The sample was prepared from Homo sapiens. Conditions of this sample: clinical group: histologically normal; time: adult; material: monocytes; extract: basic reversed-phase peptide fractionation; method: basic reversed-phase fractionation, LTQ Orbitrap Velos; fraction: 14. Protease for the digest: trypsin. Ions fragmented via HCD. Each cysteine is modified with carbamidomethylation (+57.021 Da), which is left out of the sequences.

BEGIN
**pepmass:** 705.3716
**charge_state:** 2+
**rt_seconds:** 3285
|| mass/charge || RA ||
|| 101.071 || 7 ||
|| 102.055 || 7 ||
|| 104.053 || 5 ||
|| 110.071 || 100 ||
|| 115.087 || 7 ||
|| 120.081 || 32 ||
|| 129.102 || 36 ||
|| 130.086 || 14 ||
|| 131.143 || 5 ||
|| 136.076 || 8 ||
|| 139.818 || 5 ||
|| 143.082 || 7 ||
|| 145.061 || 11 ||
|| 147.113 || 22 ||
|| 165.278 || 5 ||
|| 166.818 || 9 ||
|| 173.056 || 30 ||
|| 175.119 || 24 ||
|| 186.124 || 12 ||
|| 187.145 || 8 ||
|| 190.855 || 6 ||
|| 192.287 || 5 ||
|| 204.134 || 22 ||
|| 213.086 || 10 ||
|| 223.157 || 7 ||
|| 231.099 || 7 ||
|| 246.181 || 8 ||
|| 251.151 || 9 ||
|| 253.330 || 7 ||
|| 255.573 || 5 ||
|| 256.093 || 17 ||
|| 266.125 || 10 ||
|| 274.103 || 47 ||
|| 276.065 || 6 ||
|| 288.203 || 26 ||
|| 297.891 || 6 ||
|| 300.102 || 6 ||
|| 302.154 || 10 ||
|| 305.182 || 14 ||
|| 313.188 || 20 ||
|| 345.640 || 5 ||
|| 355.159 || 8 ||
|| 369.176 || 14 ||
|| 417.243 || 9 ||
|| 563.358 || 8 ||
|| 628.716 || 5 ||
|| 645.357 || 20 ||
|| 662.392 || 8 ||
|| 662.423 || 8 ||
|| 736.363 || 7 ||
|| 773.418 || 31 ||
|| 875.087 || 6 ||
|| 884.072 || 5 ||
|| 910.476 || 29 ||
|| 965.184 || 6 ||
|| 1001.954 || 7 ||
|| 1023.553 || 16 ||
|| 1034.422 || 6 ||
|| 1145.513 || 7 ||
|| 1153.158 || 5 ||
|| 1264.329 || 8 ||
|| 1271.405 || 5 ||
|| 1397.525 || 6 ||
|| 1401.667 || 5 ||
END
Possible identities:
#1 [+43.0058]-ETLLHQVEELR, probability 99%
Mods: carbamylation on the N-terminus
Share of listed intensity explained: 50%
Backbone bonds with an ion: 9 of 10
Protein: Centrosomal protein of 128 kDa (CEP128, Q6ZU80)
Position in protein: 303-313
Fragment assignments: imm(Q) at 101.071, imm(E) at 102.055, imm(H) at 110.071, a1+ at 145.061, b1+ at 173.056, y1+ at 175.119, internal LH-CO at 223.157, internal LH at 251.151, b2-H2O+ at 256.093, internal HQ at 266.125, b2+ at 274.103, y2+ at 288.203, b3-H2O+ at 369.176, y3+ at 417.243, y5+ at 645.357, y6+ at 773.418, y7+ at 910.476, y8+ at 1023.553